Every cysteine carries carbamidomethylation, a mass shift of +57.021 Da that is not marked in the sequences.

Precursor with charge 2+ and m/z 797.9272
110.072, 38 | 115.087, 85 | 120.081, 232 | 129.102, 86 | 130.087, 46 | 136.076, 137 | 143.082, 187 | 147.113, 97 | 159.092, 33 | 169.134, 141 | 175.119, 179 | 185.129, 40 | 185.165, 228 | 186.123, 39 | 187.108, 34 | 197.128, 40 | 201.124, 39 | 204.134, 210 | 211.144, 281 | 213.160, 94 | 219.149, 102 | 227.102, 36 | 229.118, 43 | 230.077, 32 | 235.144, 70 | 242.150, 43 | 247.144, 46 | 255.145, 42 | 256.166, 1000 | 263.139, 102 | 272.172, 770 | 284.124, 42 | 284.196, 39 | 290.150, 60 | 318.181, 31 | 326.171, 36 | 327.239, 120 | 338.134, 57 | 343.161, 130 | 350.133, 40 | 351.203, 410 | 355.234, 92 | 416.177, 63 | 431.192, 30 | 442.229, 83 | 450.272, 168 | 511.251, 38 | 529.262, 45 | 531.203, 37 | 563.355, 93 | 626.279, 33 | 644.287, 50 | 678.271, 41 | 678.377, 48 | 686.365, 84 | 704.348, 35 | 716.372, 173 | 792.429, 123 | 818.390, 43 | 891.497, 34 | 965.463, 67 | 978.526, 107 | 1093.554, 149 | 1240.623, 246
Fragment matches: y(1) 147.113, y(2) 204.134, y(3) 351.203, y(4) 450.272, y(5) 563.355, y(6) 678.377, y(7) 792.429, y(8) 891.497, y(9) 978.526, y(10) 1093.554, y(11) 1240.623, b(2) 143.082, b(3) 256.166, b(4) 355.234, y(1)-H2O 129.102, y(1)-NH3 130.087, y(2)-H2O 186.123, y(2)-NH3 187.108, a(2) 115.087, a(4) 327.239, int AL 185.129, int LV-CO 185.165, int DL-CO 201.124, int LV 213.160, int VF-CO 219.149, int DL 229.118, int ND 230.077, int VF 247.144, int ALV 284.196, int NDL 343.161, int FDS 350.133, int DSVN 416.177, int VNDL 442.229, imm. F 120.081
What it could be: {"AALVFDSVNDLVFGK": "99%"}
Modified residues: none
Theoretical neutral mass: 1593.8403 Da
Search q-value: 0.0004
Precursor neutral mass: 1593.840 Da

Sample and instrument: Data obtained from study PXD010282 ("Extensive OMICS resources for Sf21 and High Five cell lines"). The study's record names Spodoptera frugiperda and Trichoplusia ni. Recorded for this sample: strain: Sf21; material: cells; extract: tryptic peptides, high pH reversed-phase prefractionated; method: MaxQuant Andromeda peak list, HCD FTMS. Digestion enzyme: trypsin. Fragment peaks have been charge-reduced to 1+ wherever their charge could be determined.